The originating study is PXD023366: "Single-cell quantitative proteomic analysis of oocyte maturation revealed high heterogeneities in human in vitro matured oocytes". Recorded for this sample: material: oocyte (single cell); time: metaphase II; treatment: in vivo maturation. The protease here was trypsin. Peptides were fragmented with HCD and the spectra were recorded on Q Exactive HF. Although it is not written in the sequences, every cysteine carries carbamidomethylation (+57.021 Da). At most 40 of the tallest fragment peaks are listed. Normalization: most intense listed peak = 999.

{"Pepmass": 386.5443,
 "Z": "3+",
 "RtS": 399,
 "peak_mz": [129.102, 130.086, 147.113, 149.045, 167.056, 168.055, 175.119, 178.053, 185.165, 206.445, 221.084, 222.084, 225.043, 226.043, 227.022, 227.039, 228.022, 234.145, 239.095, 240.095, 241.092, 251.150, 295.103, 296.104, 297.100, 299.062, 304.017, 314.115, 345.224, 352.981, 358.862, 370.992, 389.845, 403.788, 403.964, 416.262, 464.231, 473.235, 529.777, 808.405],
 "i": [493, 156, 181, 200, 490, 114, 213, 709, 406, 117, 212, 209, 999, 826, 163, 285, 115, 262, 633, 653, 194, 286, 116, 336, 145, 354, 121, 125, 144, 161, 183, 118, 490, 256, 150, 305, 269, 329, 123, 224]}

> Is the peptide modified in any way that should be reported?
Negative.

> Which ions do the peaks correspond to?
147.113 -> y1 | 234.145 -> y2 | 808.405 -> y7 | 473.235 -> y8²⁺ | 529.777 -> y9²⁺ | 129.102 -> y1-H2O | 130.086 -> y1-NH3 | 464.231 -> y8-H2O²⁺ | 185.165 -> a2

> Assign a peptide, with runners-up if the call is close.
1. VLHTSKEESK (near certain, 99%)